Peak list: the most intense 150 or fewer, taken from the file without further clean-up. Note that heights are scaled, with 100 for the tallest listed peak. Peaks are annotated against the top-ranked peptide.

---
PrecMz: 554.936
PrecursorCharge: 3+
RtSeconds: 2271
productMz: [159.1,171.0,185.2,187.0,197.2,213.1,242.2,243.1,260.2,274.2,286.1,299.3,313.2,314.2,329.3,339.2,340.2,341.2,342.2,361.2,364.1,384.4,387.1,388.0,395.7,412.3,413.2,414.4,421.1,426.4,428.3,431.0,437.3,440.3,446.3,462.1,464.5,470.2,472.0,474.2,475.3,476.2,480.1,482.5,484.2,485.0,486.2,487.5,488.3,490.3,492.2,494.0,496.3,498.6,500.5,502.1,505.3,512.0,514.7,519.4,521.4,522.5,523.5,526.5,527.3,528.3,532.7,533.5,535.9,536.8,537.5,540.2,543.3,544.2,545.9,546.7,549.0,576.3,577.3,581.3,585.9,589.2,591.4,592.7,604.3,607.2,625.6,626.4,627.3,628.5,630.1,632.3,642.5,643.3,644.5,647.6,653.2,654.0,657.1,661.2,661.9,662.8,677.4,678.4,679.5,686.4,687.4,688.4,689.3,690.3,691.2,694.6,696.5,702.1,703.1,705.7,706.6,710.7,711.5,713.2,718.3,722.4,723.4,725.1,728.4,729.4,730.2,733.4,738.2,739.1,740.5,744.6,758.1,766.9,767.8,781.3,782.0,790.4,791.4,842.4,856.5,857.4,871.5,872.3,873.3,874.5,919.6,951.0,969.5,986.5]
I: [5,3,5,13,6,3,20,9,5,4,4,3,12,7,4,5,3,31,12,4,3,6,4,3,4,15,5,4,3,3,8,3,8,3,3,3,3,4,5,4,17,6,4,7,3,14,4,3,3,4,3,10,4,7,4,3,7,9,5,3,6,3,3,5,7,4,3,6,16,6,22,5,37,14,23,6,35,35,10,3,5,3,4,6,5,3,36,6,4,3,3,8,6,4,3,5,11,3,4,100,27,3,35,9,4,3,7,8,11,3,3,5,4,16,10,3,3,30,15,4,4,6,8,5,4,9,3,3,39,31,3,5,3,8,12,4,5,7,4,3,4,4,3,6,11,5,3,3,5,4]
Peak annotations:
immonium W	159.1
b7-H2O^2	428.3
y3	475.3
y3 iso1	476.2
b8-H2O^2	485.0
b8^2	494.0
p-H2O^3	549.0
y4	576.3
y4 iso1	577.3
b5	581.3
y10^2	661.2
y5	677.4
y5 iso1	678.4
y12^2	767.8
y6	790.4
y6 iso1	791.4
b7	873.3
b7 iso1	874.5
y7	919.6
b8	986.5
Ranking:
  QVDHTYELTTNWR (almost certain, 99%)
Chemical formula: C73H107N21O24 | Share of listed intensity explained: 26% | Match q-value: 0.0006 | Taxon: Cutibacterium granulosum | Neutral mass: 1661.786 Da | Residues the ladder does not order: V2-D3, H4-T5, N11-R13

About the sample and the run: Derived from Cutibacterium granulosum DSM 20700. Digestion enzyme: trypsin. Fragmentation: CID; instrument: Orbitrap Fusion Lumos. Fragments were measured at unit resolution, so match them within 0.5 m/z.